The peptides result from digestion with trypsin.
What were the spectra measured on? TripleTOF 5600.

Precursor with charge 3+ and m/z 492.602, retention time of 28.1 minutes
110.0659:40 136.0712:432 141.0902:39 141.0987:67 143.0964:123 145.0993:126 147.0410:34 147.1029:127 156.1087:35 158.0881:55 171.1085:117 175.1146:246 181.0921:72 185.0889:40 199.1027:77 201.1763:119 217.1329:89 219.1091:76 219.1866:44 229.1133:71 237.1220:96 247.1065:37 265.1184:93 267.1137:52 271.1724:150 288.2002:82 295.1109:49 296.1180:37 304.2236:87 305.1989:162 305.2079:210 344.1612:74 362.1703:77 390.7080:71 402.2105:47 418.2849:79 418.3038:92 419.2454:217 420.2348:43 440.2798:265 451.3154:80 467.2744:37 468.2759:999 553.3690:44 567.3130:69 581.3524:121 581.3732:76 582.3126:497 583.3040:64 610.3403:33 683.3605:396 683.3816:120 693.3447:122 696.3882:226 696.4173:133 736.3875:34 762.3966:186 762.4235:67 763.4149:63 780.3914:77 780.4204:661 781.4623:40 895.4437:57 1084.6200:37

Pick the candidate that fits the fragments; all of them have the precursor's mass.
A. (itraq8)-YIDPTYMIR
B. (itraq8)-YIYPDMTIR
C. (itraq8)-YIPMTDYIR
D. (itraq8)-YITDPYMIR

Option A: (itraq8)-YIDPTYMIR. Looking at matched b and y ions, we get 10 for A, 4 for B, 4 for C and 6 for D.

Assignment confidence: 0.99
Fragment assignments: {"b1": 468.2759, "y6": 780.4204, "y4": 582.3126, "y5": 683.3605, "a1": 440.2798, "b3": 696.3882, "y3": 419.2454, "y6-H2O": 762.3966, "y2-NH3": 271.1724, "b2": 581.3524, "int. TY-CO": 237.1220, "int. TY": 265.1184, "y2": 288.2002, "int. PTY": 362.1703, "int. PTY-H2O": 344.1612, "y6++": 390.7080, "y7": 895.4437, "int. YM": 295.1109, "y3-NH3": 402.2105, "a2": 553.3690, "int. TY-H2O": 247.1065}